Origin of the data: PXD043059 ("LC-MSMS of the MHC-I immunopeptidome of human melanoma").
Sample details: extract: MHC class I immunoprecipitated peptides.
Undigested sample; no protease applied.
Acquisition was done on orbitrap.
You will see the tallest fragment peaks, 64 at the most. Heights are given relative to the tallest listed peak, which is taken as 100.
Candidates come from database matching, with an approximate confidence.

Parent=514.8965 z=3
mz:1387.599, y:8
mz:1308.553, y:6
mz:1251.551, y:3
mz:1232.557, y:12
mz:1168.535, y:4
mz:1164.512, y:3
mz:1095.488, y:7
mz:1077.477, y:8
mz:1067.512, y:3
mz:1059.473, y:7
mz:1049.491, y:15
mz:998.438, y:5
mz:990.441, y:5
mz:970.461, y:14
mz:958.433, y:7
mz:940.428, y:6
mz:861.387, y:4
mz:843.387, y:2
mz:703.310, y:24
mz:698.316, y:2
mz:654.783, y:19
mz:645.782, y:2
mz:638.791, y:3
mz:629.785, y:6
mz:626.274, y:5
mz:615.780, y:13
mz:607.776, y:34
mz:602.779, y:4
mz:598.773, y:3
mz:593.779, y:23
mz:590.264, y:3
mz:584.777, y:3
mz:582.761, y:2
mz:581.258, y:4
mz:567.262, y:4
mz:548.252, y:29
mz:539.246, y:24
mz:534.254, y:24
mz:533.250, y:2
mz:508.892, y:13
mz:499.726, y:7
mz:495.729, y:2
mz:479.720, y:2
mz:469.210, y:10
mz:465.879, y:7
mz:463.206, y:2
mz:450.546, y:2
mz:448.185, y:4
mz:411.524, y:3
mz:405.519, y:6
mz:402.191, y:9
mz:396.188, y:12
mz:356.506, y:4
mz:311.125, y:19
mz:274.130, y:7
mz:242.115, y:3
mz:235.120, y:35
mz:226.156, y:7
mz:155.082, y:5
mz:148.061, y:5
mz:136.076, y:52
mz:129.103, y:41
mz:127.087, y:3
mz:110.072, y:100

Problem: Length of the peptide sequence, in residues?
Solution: 15 amino acid residues.

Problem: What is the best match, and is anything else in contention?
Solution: HPGSSSGGRQGSHYE - 99%

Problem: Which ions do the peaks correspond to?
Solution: 110.072 = imm H; 136.076 = imm Y; 235.120 = b2; 607.776 = b13-18^2; 548.252 = b12^2; 703.310 = y14^2; 539.246 = y10^2; 311.125 = y2; 654.783 = y13^2; 508.892 = precursor-18^3; 1232.557 = b13; 469.210 = y14^3; 1077.477 = y10; 1387.599 = y14-18; 1059.473 = y10-18; 274.130 = b3-18; 1095.488 = b12; 1308.553 = y13; 626.274 = y12^2; 155.082 = int. PG; 990.441 = y9; 148.061 = y1; 448.185 = y3; 242.115 = int. PGS; 1251.551 = y12; 127.087 = int. PG-28; 1164.512 = y11; 645.782 = y13-18^2; 582.761 = y11^2; 495.729 = y9^2; 698.316 = b14^2